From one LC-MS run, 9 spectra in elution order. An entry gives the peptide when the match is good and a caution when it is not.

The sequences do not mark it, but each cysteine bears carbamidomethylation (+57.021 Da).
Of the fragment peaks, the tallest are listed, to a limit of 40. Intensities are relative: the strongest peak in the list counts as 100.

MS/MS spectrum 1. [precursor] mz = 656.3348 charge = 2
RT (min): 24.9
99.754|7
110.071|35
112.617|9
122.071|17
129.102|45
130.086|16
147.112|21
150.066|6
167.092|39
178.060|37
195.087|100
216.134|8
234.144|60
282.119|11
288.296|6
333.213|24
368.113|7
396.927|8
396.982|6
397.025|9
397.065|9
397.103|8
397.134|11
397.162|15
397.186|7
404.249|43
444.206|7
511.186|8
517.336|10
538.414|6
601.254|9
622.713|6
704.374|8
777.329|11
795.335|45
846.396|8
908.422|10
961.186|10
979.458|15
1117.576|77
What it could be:
  GHSNDVNAIAVSK | firm, 99%
Molecular formula: C54H90N18O20
Explained peaks: imm. H at 110.071, y1-H2O at 129.102, y1-NH3 at 130.086, y1 at 147.112, a2 at 167.092, b2 at 195.087, y2-H2O at 216.134, y2 at 234.144, b3 at 282.119, y3 at 333.213, y4 at 404.249, b5 at 511.186, y5 at 517.336, b8-H2O at 777.329, b8 at 795.335, b9 at 908.422, b10 at 979.458, y11 at 1117.576

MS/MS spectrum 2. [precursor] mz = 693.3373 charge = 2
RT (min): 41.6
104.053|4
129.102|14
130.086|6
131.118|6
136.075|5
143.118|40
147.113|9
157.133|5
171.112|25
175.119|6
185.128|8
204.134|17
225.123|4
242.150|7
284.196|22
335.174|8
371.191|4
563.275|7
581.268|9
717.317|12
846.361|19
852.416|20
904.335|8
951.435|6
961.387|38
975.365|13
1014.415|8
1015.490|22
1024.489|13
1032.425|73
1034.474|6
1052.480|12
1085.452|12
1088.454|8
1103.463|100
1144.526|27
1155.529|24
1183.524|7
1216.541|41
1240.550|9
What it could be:
  LQEYGGGELTYR | good, 90%
Molecular formula: C61H92N16O21
Explained peaks: imm. Y at 136.075, y1 at 175.119, b2-NH3 at 225.123, b2 at 242.150, b3 at 371.191, y8 at 852.416, y9 at 1015.490, y10 at 1144.526

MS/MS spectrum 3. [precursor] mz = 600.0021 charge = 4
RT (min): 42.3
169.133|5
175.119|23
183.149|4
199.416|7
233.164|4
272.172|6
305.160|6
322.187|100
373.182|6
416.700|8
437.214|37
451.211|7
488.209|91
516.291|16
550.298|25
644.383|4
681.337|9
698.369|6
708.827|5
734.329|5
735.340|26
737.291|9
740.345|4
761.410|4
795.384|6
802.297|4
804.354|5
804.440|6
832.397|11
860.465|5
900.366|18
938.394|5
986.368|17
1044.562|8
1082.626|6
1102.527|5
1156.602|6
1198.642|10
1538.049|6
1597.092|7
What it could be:
  RSEDPERDDEEDENMIDFR | firm, 99%
Molecular formula: C95H145N29O42S
Explained peaks: y1 at 175.119, y2-NH3 at 305.160, y2 at 322.187, b3 at 373.182, y3 at 437.214, b4 at 488.209, y4 at 550.298, y5 at 681.337, b12++ at 737.291, y6 at 795.384

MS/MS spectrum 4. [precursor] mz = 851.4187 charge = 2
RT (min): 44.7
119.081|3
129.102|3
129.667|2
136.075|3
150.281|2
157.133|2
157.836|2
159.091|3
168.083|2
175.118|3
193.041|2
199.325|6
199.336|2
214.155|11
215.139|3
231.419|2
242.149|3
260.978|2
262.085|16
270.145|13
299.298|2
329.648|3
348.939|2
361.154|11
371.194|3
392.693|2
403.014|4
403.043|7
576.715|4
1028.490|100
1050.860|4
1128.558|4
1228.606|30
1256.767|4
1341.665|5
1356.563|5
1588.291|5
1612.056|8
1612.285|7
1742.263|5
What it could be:
  TCVLTVPSHFGQAER | good, 90%
Molecular formula: C73H116N22O23S
Explained peaks: y1 at 175.118, int LT at 215.139, b2 at 262.085, b3 at 361.154, y9 at 1028.490, y11 at 1228.606

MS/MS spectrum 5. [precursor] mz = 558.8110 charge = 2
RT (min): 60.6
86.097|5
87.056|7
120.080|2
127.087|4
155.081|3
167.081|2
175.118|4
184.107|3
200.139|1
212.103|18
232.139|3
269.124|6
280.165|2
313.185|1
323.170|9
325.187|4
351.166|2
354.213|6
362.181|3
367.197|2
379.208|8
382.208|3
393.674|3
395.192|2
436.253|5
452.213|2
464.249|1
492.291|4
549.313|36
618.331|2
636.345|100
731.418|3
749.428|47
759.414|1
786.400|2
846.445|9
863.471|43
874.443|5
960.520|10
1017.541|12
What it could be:
  VGPNLSGLFGR | firm, 99%
Molecular formula: C50H81N15O14
Explained peaks: imm. L/I at 86.097, imm. N at 87.056, imm. F at 120.080, int GP-CO at 127.087, int GP at 155.081, y1 at 175.118, int PN-CO at 184.107, int PN at 212.103, y2 at 232.139, int GPN at 269.124, int PNL at 325.187, b4-NH3 at 351.166, y3-NH3 at 362.181, y3 at 379.208, int GPNL at 382.208, b5-NH3 at 464.249, y4 at 492.291, y5 at 549.313, y6-H2O at 618.331, y6 at 636.345, y7-H2O at 731.418, y7 at 749.428, y8-NH3 at 846.445, y8 at 863.471, y9 at 960.520, y10 at 1017.541

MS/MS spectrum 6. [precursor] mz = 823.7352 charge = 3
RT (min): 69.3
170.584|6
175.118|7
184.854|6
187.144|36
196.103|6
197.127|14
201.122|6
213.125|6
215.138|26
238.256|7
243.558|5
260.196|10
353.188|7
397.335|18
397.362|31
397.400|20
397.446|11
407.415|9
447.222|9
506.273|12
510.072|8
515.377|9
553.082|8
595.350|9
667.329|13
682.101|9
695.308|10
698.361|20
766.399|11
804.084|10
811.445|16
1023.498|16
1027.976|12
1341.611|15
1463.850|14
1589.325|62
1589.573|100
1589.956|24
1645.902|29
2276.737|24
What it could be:
  ITISYAITHESTEADAVDEYLK | good, 90%
Molecular formula: C109H169N25O40
Explained peaks: a2 at 187.144, b2-H2O at 197.127, b2 at 215.138, y2 at 260.196, y5 at 667.329, y6 at 766.399, y9 at 1023.498, y18++ at 1027.976

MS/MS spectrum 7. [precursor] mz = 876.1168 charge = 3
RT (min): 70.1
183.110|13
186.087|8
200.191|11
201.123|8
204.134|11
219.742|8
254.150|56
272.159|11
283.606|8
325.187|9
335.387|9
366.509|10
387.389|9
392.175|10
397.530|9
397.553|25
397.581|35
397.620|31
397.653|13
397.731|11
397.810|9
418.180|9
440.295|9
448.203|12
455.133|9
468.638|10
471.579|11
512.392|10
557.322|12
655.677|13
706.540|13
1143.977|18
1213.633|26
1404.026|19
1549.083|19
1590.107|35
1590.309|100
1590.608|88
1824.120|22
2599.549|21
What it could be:
  LSAVYGGTYMLEKPVDEIVIEDGK | tentative, 60%
Explained peaks: b2-H2O at 183.110, b2 at 201.123, y2 at 204.134, b3-H2O at 254.150, b3 at 272.159, y4 at 448.203, y11 at 1213.633

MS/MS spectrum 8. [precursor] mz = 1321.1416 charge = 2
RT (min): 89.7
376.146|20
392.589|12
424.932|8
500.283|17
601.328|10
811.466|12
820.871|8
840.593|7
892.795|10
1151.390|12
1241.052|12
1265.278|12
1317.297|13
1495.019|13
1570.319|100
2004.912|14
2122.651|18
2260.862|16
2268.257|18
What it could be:
  (pyro)-QVYIPYDLM(ox)VTDYETPITPEVR | tentative, 60%
Explained peaks: y4 at 500.283, y5 at 601.328, y7 at 811.466

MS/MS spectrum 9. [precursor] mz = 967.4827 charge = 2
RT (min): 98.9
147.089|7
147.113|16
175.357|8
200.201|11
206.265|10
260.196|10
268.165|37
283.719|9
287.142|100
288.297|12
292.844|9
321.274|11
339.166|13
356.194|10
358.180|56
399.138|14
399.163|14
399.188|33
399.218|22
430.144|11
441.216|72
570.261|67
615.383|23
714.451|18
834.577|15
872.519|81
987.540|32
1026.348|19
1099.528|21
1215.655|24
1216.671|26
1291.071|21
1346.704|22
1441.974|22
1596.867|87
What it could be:
  (ac)-MLATEMDLDSAVQQVLK | firm, 99%
Molecular formula: C82H140N20O29S2
Explained peaks: y1 at 147.113, y2 at 260.196, b2 at 287.142, int VQQ at 356.194, b3 at 358.180, b4-H2O at 441.216, b5-H2O at 570.261, y5 at 615.383, y6 at 714.451, y8 at 872.519, y9 at 987.540, y11 at 1215.655, y12 at 1346.704

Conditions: Material from Schistosoma mansoni was analysed. Conditions of this sample: material: esophageal fragment of adult worm; time: adult, 45 days after mouse infection. Digestion protease: trypsin. Instrument: Q Exactive HF.